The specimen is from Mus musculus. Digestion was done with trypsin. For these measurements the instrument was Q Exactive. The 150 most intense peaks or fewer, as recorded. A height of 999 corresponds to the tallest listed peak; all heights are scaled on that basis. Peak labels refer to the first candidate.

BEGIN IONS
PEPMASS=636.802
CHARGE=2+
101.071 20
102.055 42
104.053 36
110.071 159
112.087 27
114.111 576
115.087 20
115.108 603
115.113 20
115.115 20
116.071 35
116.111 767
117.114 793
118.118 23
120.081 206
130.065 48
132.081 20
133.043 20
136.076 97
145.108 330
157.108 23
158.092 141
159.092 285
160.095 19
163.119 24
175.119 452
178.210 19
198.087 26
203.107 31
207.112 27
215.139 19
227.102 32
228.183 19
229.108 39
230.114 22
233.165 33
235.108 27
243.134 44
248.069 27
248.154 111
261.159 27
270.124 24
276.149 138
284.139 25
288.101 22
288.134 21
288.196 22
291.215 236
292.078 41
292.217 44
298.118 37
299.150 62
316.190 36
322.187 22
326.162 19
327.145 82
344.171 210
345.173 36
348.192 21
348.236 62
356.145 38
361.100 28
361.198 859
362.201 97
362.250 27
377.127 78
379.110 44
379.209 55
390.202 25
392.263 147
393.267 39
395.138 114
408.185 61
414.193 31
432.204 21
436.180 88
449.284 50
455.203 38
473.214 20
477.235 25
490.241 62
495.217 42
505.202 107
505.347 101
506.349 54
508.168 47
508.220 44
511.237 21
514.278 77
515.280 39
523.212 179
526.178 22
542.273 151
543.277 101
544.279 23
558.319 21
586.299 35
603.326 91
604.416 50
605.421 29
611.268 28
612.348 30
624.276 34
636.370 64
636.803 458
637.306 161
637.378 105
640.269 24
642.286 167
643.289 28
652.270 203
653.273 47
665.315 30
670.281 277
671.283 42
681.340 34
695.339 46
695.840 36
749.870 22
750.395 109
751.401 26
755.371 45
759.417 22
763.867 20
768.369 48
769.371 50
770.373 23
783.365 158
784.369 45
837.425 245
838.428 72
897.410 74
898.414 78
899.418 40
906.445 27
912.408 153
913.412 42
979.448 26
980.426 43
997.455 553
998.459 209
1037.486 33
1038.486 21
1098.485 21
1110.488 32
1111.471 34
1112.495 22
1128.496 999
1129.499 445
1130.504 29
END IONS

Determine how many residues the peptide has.
The peptide is 8 residues long.

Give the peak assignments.
ion	m/z
imm(E)	102.055
imm(M)	104.053
imm(R-17)	112.087
tag reporter	114.111
tag reporter	115.108
tag reporter	115.113
tag reporter	115.115
tag reporter	116.111
tag reporter	117.114
tag reporter+i	118.118
imm(F)	120.081
imm(C(cam))	133.043
intact tag	145.108
y1-18	157.108
y1-17	158.092
imm(W)	159.092
imm(W)+i	160.095
y1	175.119
SF-28 internal	207.112
LE-28 internal	215.139
FL-28 internal	233.165
SF internal	235.108
LE internal	243.134
C[+57.0215]S internal	248.069
a1	248.154
FL internal	261.159
b1	276.149
y2-17	344.171
y2-17+i	345.173
SFL internal	348.192
y2	361.198
y2+i	362.201
C[+57.0215]SF-18 internal	377.127
FLE internal	390.202
C[+57.0215]SF internal	395.138
a2	408.185
b2	436.180
y3-17	473.214
SFLE internal	477.235
y3	490.241
a3	495.217
b3-18	505.202
C[+57.0215]SFL internal	508.220
b3	523.212
y4-17	586.299
y4	603.326
precursor(2+)	636.803
precursor(2+)+i	637.306
a4	642.286
a4+i	643.289
b4-18	652.270
b4-18+i	653.273
b4	670.281
b4+i	671.283
y5	750.395
y5+i	751.401
a5	755.371
b5	783.365
b5+i	784.369
y6	837.425
y6+i	838.428
b6	912.408
b6+i	913.412
y7-18	979.448
y7-17	980.426
y7	997.455
y7+i	998.459
b7	1098.485

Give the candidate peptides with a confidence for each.
1. [+144.1021]-MC[+57.0215]SFLEWR [99%]

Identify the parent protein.
AP-1 complex subunit sigma-1A (Ap1s1, P61967), residues 46 to 53; the same sequence is also encoded elsewhere (other genes: 1).

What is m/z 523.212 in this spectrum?
You are looking at b3 at m/z 523.212, which corresponds to the first 3 residues (MCS), charge 1+.